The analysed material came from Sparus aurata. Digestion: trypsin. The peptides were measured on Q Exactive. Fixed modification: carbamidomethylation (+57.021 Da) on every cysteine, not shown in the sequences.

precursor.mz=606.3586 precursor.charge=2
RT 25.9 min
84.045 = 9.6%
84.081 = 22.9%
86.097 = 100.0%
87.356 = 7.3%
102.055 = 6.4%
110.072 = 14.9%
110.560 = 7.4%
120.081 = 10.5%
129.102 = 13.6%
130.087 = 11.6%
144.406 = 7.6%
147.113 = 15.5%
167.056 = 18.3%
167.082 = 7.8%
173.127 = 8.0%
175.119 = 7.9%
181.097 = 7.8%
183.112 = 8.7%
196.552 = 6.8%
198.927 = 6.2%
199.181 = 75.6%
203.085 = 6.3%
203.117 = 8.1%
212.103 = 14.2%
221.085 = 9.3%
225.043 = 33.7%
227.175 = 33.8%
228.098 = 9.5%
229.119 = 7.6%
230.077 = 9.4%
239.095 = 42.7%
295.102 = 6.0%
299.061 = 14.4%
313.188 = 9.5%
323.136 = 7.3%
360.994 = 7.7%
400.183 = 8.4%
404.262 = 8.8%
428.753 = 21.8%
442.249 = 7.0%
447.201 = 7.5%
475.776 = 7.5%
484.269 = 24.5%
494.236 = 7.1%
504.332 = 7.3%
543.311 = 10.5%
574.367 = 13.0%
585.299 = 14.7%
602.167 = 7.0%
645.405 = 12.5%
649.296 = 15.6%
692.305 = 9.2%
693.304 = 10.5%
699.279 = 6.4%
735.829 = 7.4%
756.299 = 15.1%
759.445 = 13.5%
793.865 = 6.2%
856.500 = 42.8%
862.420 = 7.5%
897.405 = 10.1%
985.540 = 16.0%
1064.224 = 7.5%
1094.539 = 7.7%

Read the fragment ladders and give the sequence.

Converting the precursor at m/z 606.3586 (2+) to neutral mass gives 1210.703 Da.

y series, C-terminal residue first, counted from water plus a proton (19.018):
y1 147.113: +128.095 = K
y3 404.262: +257.149 = possibly E + K, or R + T
y5 574.367: +170.105 = possibly A + V, or G + L/I
y6 645.405: +71.038 = A
y7 759.445: +114.040 = N
y8 856.500: +97.055 = P
y9 985.540: +129.040 = E
How far from the last y ion to MH+? 226.17 = a gap consistent with L/I + L/I

Partial sequence: [226.17]EPNA[170.105][257.149]K.

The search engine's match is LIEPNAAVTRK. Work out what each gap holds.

Gap 226.17 -> LI (226.168)
Gap 170.105 -> AV (170.106)
Gap 257.149 -> TR (257.149)
Its calculated mass is 1210.703 Da, and the precursor gives 1210.703.

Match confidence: secure, 99%
Fragment ions: E-H2O immonium = 84.05, K-NH3 immonium = 84.08, L/I immonium = 86.10, E immonium = 102.06, y1-H2O+ = 129.10, y1-NH3+ = 130.09, y1+ = 147.11, a2+ = 199.18, int. PN = 212.10, b2+ = 227.18, y3+ = 404.26, y8++ = 428.75, y9-H2O++ = 484.27, y5+ = 574.37, y6+ = 645.41, y7+ = 759.45, y8+ = 856.50, y9+ = 985.54